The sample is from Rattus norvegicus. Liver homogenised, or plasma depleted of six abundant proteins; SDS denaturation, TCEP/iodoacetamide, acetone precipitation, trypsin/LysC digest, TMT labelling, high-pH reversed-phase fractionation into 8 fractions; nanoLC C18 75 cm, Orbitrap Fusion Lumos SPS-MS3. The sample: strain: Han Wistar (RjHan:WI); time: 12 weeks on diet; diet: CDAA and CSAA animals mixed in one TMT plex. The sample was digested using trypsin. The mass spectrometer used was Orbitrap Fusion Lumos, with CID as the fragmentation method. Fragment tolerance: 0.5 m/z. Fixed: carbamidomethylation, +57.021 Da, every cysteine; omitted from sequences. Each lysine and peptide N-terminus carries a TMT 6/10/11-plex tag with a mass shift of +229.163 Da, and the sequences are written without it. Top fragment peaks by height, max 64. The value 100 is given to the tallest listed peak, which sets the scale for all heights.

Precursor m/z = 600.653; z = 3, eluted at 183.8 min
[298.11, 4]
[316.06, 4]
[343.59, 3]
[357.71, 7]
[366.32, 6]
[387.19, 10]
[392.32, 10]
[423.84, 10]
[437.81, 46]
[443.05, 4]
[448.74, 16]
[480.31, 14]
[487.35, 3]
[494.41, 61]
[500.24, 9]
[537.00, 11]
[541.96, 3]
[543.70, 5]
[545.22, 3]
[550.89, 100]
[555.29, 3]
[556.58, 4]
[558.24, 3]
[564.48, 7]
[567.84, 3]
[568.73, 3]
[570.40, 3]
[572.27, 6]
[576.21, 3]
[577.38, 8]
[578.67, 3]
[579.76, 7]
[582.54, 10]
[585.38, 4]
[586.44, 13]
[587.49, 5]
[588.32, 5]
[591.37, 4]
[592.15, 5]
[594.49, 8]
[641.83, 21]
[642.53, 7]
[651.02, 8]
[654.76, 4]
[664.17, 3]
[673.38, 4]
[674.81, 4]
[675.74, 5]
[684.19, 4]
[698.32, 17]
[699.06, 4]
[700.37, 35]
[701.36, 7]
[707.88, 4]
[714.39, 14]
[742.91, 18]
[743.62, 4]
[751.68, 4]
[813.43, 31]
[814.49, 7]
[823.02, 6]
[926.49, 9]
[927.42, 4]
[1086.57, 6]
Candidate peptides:
1. FLSHCLLVTLACH [secure, 99%]
Modifications: only the fixed ones
Formula: C78[13C]4H131N20[15N]O20S2
Monoisotopic mass: 1798.9425 Da
Share of listed intensity explained: 64%
Bonds covered: 9 of 12
Specificity: one end was not made by the enzyme
Peak labels:
| m/z | ion |
|---|---|
| 316.06 | y2 |
| 387.19 | y3 |
| 500.24 | y4 |
| 700.37 | y6 |
| 813.43 | y7 |
| 926.49 | y8 |
| 1086.57 | y9 |
| 577.38 | b3 |
| 714.39 | b4 |
| 494.41 | b6 2+ |
| 550.89 | b7 2+ |
| 651.02 | b9 2+ |
| 742.91 | b11 2+ |
| 823.02 | b12 2+ |
| 298.11 | y2-H2O |
| 641.83 | b9-H2O 2+ |
| 698.32 | b10-H2O 2+ |
| 437.81 | b5 2+ or y11 3+ |
| 701.36 | y6 isotope |
| 814.49 | y7 isotope |
| 927.42 | y8 isotope |